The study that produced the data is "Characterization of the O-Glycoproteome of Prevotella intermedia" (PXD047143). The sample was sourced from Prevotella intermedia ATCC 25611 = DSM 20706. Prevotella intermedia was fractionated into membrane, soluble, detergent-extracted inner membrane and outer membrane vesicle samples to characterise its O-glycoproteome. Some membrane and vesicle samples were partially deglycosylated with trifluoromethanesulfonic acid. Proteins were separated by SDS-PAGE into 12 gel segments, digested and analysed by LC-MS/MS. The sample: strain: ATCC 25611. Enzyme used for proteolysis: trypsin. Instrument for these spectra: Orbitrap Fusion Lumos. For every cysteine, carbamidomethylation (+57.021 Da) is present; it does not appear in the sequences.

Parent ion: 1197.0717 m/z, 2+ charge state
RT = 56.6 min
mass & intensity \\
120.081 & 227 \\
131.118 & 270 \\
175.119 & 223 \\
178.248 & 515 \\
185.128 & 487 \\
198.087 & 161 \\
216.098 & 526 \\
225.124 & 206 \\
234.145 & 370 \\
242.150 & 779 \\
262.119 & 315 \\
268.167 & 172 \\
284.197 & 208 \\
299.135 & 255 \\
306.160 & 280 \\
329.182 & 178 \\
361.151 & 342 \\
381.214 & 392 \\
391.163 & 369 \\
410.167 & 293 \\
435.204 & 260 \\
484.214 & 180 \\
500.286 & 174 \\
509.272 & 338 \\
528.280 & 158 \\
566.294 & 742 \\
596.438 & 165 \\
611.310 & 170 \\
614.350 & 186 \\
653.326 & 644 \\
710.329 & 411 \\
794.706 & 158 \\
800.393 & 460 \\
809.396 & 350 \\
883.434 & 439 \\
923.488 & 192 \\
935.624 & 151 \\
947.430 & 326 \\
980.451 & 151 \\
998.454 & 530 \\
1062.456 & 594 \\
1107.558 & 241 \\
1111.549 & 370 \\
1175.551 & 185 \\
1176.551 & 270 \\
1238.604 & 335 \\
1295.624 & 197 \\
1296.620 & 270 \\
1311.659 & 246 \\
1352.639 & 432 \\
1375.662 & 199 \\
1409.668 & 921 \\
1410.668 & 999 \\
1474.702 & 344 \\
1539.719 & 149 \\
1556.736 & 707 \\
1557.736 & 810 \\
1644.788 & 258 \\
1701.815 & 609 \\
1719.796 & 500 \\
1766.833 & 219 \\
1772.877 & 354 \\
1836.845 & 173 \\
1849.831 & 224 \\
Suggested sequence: IAVFNEYFGGGMNAIVFQEMR [confident]
Theoretical neutral mass: 2392.1344 Da; Share of listed intensity explained: 40%; Measured neutral mass: 2392.129 Da; Stretches of unproven order: I1-A2, F4-E6, N13-I15, F17-Q18
Fragment ions: {"1410.67": "y13+ M+1", "1409.67": "y13+", "1557.74": "y14+ M+1", "1556.74": "y14+", "1719.80": "y15+", "185.13": "b2+", "1352.64": "y12+", "710.33": "y5+", "391.16": "FNE internal", "809.40": "y6+", "1238.60": "y10+", "262.12": "FGG internal", "306.16": "y2+", "1296.62": "y11+ M+1", "435.20": "y3+", "1107.56": "y9+", "120.08": "imm F", "175.12": "y1+", "284.20": "b3+", "1295.62": "y11+", "528.28": "b5-NH3+", "1539.72": "y14-NH3+"}